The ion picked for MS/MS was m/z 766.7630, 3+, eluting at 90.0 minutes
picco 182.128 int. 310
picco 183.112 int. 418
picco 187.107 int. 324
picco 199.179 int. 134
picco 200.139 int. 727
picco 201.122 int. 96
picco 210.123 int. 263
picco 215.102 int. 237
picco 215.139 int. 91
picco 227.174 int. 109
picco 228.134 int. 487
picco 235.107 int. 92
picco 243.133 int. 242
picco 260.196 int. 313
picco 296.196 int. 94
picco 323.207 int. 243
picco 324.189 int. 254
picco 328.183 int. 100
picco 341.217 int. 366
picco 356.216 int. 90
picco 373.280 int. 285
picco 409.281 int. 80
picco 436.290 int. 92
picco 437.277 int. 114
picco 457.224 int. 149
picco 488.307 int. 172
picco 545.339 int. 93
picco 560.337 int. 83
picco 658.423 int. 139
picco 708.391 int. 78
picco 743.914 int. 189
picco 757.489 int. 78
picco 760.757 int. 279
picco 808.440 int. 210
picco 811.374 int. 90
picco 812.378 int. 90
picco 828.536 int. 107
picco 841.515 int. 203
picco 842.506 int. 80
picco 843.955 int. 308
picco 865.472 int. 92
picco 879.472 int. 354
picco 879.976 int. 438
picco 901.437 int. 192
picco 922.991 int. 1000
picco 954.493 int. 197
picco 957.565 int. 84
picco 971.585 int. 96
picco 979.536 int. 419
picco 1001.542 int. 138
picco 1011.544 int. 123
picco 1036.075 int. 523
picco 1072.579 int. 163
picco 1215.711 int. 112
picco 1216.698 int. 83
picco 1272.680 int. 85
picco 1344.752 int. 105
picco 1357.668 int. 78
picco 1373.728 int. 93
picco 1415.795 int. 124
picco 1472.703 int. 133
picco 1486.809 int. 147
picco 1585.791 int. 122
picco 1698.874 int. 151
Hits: {"QVLLSAAEAAEMILRVDDILK": "99%"}
PTMs: none | Monoisotopic mass: 2297.2665 Da | Precursor error: +0.3 ppm | Matched intensity: 70% | Cleavages seen: 14 of 20 | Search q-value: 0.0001 | Source protein: T-complex protein 1 subunit beta (A0A7M7LNN9) | Position in protein: 501-521 | Measured neutral mass: 2297.267 Da
What each peak is: 922.99 y17++, 200.14 a2+, 1036.08 y19++, 228.13 b2+, 879.98 y16++ isotope, 979.54 y18++, 183.11 int(LS-H2O), 341.22 b3+, 879.47 y16++, 187.11 int(VD-CO), 260.20 y2+, 843.96 y15++, 373.28 y3+, 760.76 precursor-H2O+++, 210.12 b2-H2O+, 324.19 b3-NH3+, 323.21 b3-H2O+, 215.10 int(VD), 808.44 y14++, 954.49 b18-H2O++, 743.91 y13++, 488.31 y4+, 199.18 int(LL-CO), 1415.80 y12+, 437.28 b4-NH3+, 1215.71 y10+, 227.17 int(LL), 1344.75 y11+, 201.12 int(LS), 971.59 y8+, 865.47 b9-H2O+, 436.29 b4-H2O+

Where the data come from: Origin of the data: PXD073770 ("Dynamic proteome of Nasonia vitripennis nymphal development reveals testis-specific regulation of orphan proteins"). The sample originates from Nasonia vitripennis. Cleaved with trypsin. What were the spectra measured on? Q Exactive HF.